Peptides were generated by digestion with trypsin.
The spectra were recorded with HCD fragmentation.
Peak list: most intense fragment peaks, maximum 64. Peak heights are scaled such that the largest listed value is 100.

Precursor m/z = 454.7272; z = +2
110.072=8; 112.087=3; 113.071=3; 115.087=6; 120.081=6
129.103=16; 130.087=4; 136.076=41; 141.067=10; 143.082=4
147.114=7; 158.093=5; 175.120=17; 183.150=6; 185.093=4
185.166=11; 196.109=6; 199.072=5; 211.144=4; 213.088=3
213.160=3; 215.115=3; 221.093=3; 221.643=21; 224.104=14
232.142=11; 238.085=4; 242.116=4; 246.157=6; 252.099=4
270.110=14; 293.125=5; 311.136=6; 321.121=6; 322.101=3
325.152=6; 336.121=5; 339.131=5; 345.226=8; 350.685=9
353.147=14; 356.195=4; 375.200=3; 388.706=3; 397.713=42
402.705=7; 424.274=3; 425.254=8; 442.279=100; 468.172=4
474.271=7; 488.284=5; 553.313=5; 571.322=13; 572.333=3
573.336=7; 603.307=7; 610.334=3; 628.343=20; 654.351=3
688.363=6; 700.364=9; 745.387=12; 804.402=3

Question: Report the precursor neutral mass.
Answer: 907.440 Da = 2 × (m/z − 1.00728).

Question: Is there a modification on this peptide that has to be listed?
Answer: None.

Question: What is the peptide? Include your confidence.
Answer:
* YGDVVEAR (99%)

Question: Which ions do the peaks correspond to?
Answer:
175.12,y1
246.16,y2
375.20,y3
474.27,y4
573.34,y5
688.36,y6
745.39,y7
221.09,b2
336.12,b3
158.09,y1-NH3
112.09,imm(R-NH3)
136.08,imm(Y)

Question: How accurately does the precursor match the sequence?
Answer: We calculate m/z 454.7272, so the error is -0.1 ppm.

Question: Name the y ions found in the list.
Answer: y1, y2, y3, y4, y5, y6 and y7.